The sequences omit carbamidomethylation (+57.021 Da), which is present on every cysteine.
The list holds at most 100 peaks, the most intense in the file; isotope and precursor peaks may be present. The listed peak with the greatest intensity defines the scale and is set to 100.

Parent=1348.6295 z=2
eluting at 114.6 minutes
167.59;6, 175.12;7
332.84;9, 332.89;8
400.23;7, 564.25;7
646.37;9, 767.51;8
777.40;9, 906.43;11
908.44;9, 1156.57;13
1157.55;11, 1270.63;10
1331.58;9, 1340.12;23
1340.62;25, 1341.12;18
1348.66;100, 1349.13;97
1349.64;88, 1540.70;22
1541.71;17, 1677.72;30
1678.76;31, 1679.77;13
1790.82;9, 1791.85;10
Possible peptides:
#1 YLQSAQSQIHNTCWAMMGLMAVR (confidence 90%)
Modifications: only the fixed ones
Precursor error: -1.7 ppm
Backbone bonds with an ion: 8 of 22
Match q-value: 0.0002
Source protein: Lanosterol synthase (LSS, P48449)
Protein positions: 641-663
Neutral mass: 2695.244 Da
Order taken from the database: Y1-Q8, T12-A15, G18-V22
Assigned peaks: 175.12 [y1]; 646.37 [y6]; 777.40 [y7]; 906.43 [b8]; 908.44 [y8]; 1156.57 [b10]; 1270.63 [b11]; 1340.12 [parent-NH3²⁺]; 1340.62 [parent-NH3²⁺ M+1]; 1341.12 [parent-NH3²⁺ M+2]; 1540.70 [y13]; 1541.71 [y13 M+1]; 1677.72 [y14]; 1790.82 [y15]

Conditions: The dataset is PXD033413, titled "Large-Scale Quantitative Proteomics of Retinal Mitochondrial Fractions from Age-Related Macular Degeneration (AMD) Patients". The sample originates from Homo sapiens. The sample: material: retinal pigment epithelium, organelle-enriched fraction; clinical group: early AMD (Minnesota Grading System stage 2). The protease here was trypsin. The instrument was Orbitrap Fusion Lumos.